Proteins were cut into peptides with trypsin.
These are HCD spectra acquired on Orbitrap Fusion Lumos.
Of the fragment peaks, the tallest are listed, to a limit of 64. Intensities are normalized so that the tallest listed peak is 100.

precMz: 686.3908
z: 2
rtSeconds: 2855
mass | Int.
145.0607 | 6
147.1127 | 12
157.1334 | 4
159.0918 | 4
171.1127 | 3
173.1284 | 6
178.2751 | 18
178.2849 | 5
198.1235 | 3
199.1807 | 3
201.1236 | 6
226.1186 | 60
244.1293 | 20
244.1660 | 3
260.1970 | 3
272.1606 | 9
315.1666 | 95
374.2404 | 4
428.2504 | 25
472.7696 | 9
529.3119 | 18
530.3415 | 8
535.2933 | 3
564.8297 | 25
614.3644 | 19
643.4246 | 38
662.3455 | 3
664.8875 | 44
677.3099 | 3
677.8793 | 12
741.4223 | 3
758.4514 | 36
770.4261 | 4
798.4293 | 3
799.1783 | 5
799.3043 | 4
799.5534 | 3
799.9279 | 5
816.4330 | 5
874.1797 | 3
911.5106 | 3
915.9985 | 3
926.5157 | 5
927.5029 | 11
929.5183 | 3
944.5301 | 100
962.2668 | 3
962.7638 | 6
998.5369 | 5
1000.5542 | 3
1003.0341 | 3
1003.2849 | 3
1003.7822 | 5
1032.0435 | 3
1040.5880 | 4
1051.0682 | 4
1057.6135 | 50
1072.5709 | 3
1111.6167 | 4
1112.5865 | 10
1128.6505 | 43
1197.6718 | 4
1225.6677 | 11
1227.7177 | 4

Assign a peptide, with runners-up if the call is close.
[Carbamyl]-TVALWDLRNLK
Est. probability: 90%
Could also be: n/a

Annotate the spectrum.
{"145.0607": "b1", "147.1127": "y1", "159.0918": "W immonium", "171.1127": "internal-VA", "226.1186": "b2-H2O", "244.1293": "b2", "260.1970": "y2", "315.1666": "b3", "374.2404": "y3", "428.2504": "b4", "472.7696": "y7++", "529.3119": "y8++", "530.3415": "y4", "564.8297": "y9++", "614.3644": "y10++", "643.4246": "y5", "677.8793": "parent-NH3++", "741.4223": "y6-NH3", "758.4514": "y6", "926.5157": "y7-H2O", "927.5029": "y7-NH3", "944.5301": "y7", "998.5369": "b8", "1040.5880": "y8-NH3", "1057.6135": "y8", "1111.6167": "y9-NH3", "1112.5865": "b9", "1128.6505": "y9", "1197.6718": "a10", "1225.6677": "b10", "1227.7177": "y10"}